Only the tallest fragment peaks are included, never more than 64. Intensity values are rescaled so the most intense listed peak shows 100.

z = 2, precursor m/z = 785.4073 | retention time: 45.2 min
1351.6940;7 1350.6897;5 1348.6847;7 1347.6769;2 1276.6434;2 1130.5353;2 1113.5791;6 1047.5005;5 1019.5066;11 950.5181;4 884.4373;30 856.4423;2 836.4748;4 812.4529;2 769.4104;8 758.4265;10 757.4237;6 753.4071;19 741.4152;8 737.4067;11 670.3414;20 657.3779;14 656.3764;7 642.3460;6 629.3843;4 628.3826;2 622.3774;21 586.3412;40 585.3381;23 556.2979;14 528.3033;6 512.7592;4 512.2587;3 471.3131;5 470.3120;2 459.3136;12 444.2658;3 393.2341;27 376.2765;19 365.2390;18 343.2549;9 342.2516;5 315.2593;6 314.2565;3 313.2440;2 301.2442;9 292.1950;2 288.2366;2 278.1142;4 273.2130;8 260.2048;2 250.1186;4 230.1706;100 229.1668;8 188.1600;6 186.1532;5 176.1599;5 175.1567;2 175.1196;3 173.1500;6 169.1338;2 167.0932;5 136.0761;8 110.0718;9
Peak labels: 136.0761 -> imm Y, 230.1706 -> whole tag, 365.2390 -> a1, 376.2765 -> y1, 393.2341 -> b1, 459.3136 -> y2-CH4SO, 528.3033 -> a2, 556.2979 -> b2, 622.3774 -> y3-CH4SO, 642.3460 -> a3, 670.3414 -> b3, 737.4067 -> y4-CH4SO, 741.4152 -> a4, 753.4071 -> prec-CH4SO^2, 769.4104 -> b4, 836.4748 -> y5-CH4SO, 856.4423 -> a5, 884.4373 -> b5, 950.5181 -> y6-CH4SO, 1019.5066 -> a6, 1047.5005 -> b6, 1113.5791 -> y7-CH4SO, 1130.5353 -> b7-CH4SO
Best match: (tmt)-YYNVDYM(ox)K(tmt) (prob. 99%)
Mods: a TMT 6/10/11-plex tag on the N-terminus, oxidation on M7 and a TMT 6/10/11-plex tag on K8
Molecular formula: C67[13C]8H110N12[15N]2O20S
Mass error: +3.2 ppm
Intensity explained: 58%
From protein: Myomesin-3 (Myom3, A2ABU4)
Taxon: Mus musculus
Neutral mass: 1568.800 Da
Order not shown by the fragments: none

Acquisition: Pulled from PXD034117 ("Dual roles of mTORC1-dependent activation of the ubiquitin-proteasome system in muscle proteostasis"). The sample comes from Mus musculus. Sample details: material: skeletal muscle. The digesting enzyme was trypsin. The spectra were recorded on Q Exactive HF.